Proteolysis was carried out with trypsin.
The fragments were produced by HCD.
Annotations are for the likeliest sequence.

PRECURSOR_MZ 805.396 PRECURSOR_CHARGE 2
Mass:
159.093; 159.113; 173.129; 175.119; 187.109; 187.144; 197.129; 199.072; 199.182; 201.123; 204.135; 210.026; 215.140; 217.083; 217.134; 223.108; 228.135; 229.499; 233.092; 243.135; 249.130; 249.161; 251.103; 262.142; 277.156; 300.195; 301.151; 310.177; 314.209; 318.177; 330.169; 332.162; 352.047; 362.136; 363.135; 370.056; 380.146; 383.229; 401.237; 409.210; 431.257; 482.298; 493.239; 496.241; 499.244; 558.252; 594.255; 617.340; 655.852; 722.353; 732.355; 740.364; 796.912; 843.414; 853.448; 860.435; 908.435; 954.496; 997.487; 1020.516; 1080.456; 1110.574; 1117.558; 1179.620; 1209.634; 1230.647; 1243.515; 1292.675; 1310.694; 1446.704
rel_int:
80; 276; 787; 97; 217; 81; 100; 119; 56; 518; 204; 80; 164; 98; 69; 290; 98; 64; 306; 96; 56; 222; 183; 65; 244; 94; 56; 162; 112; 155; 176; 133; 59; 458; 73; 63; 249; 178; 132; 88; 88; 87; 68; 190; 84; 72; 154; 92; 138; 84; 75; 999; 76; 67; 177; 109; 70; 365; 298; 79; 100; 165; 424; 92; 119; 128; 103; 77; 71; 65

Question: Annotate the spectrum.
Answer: y2 (262.142), y3 (409.210), y4 (496.241), y6 (740.364), y7 (853.448), y8 (954.496), y9 (1117.558), y10 (1230.647), b2 (251.103), b3 (380.146), y6-H2O (722.353), b2-H2O (233.092), b3-H2O (362.136), a2 (223.108), int. SEL (330.169), int. PFS (332.162), int. PFSFD (594.255)

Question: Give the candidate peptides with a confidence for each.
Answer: YSELYTLPFSFDK (99%)

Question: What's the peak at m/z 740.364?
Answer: The peak at m/z 740.364 is the ion y6, which here means the last 6 residues (PFSFDK), charge 1+.

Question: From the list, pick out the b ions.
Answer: b2 and b3.

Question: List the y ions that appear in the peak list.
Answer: y2, y3, y4, y6, y7, y8, y9 and y10.